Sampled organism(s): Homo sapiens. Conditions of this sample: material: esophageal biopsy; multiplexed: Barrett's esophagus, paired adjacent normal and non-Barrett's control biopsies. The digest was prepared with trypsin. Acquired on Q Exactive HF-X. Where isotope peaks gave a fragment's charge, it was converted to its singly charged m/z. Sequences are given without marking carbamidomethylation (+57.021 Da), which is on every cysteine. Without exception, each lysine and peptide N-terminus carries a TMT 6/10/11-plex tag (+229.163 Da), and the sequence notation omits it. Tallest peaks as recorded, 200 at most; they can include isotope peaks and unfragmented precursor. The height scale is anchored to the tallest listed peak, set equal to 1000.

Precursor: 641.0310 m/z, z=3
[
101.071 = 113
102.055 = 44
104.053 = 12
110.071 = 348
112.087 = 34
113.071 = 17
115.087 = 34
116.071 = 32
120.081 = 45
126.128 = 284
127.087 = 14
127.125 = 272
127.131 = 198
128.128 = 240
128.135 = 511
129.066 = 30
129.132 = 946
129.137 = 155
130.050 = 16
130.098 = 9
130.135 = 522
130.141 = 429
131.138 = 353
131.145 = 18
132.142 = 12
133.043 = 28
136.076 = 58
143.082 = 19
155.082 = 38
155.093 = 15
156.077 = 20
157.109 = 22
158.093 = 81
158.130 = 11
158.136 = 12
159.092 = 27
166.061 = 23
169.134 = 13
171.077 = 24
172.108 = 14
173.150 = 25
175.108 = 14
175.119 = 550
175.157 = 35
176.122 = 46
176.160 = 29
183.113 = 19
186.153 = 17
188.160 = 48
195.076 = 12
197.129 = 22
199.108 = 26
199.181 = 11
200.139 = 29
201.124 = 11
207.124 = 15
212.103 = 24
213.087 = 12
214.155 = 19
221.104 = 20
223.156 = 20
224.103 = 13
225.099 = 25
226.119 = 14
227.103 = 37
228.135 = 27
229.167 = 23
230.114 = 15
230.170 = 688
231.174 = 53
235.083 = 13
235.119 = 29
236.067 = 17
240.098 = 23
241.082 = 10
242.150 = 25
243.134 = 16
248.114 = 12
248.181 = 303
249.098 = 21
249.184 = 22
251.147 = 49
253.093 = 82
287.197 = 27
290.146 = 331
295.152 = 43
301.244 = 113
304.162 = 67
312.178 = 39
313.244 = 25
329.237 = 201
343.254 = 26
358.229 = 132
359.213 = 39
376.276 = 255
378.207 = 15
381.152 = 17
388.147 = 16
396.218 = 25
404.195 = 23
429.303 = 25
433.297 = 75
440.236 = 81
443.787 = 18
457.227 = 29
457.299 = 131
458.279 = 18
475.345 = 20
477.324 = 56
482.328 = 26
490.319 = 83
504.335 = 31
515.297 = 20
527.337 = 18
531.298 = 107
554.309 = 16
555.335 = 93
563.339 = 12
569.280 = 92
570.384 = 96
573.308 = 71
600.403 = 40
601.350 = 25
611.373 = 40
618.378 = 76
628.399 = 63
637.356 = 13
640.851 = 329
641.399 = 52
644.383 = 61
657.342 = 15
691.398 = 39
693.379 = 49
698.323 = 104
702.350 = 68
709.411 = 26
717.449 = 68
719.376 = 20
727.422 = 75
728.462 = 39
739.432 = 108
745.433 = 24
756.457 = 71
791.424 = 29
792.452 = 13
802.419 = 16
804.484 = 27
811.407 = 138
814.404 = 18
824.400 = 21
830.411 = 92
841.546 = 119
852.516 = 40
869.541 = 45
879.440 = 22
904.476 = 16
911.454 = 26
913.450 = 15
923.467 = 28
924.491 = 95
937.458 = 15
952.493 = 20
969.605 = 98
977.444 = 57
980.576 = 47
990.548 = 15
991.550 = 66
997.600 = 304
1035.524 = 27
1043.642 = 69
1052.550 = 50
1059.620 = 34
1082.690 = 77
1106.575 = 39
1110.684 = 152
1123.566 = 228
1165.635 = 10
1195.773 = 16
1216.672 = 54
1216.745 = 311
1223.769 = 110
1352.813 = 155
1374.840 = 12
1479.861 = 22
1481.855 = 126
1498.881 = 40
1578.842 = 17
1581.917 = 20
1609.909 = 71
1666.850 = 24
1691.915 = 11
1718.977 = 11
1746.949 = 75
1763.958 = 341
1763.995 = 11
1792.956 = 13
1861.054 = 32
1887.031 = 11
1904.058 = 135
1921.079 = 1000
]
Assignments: 101.071 = imm(Q), 102.055 = imm(E), 110.071 = imm(H), 112.087 = imm(R-17), 126.128 = reporter, 127.125 = reporter, 127.131 = reporter, 128.128 = reporter, 128.135 = reporter, 129.132 = reporter, 129.137 = reporter, 130.135 = reporter, 130.141 = reporter, 131.138 = reporter, 131.145 = reporter, 132.142 = reporter iso1, 157.109 = y1-18, 158.093 = y1-17, 175.119 = y1, 176.122 = y1 iso1, 230.170 = tag ion, 231.174 = tag ion iso1, 295.152 = y2-17, 312.178 = y2, 343.254 = b1, 440.236 = y3, 482.328 = b2-17, 569.280 = y4, 600.403 = a3, 611.373 = b3-17, 628.399 = b3, 698.323 = y5, 728.462 = a4, 739.432 = b4-17, 756.457 = b4, 811.407 = y6, 841.546 = a5, 852.516 = b5-17, 869.541 = b5, 924.491 = y7, 969.605 = a6, 980.576 = b6-17, 997.600 = b6, 1035.524 = y8-17, 1052.550 = y8, 1082.690 = a7, 1110.684 = b7, 1165.635 = y9, 1195.773 = a8, 1223.769 = b8, 1352.813 = b9, 1481.855 = b10, 1578.842 = y12, 1581.917 = a11, 1609.909 = b11, 1921.079 = prec
Assignment: LREQLQLLEEQHR (prob. 99%)
Mods: only the fixed ones | Formula: C80[13C]4H142N25[15N]O25 | Calculated monoisotopic mass: 1920.0744 Da | Backbone bonds with an ion: 11 of 12 | Protein's organism: Homo sapiens | Order not fixed by the main ion series: R2-E3